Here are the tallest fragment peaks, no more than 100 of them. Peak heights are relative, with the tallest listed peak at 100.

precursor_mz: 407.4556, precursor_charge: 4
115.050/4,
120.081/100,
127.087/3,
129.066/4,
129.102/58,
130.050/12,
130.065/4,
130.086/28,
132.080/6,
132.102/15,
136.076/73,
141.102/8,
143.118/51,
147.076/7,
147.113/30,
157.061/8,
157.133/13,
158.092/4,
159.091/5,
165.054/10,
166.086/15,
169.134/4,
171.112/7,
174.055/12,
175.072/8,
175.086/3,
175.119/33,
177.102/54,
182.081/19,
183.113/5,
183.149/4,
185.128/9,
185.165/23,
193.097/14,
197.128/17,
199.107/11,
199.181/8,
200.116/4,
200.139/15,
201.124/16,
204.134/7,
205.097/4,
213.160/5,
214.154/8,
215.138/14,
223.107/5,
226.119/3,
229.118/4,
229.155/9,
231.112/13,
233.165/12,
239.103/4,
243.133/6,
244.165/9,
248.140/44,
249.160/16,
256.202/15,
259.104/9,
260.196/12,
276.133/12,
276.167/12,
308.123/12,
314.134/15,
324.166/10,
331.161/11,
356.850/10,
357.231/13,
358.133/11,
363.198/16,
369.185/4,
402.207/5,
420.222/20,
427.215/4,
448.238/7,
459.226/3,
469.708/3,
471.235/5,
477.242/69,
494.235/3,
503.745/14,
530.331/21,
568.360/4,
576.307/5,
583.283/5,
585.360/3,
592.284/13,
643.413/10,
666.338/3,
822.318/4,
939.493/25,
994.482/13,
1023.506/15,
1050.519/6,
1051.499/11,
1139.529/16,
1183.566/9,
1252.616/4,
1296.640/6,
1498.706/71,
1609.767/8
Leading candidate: KSDIDEIVLVGGSTR, carrying a calcium ion in place of two protons (+37.947 Da) at an undetermined site
How sure: 90%
Next best: none close
Peak identities:
158.092: y1-NH3
166.086: b3(2+)
175.119: y1
199.107: b2-NH3
276.167: y2
314.134: b3-NH3
331.161: b3
363.198: y3
402.207: y4-H2O
420.222: y4
427.215: b4-NH3
459.226: y5-H2O
469.708: b8(2+)
477.242: y5
576.307: y6
583.283: y11-H2O(2+)
592.284: y11(2+)
822.318: b7-NH3
1023.506: a9
1050.519: y10-H2O
1051.499: b9
1183.566: y11
1296.640: y12
1498.706: y14

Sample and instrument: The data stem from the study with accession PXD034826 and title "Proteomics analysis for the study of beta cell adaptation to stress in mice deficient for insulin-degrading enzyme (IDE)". Derived from Mus musculus. Experimental condition: strain: NOD; material: pancreatic islets. Digested with trypsin. The mass spectrometer used for acquisition was timsTOF. Processing: isotope clusters collapsed and converted to charge 1; other peaks left as measured.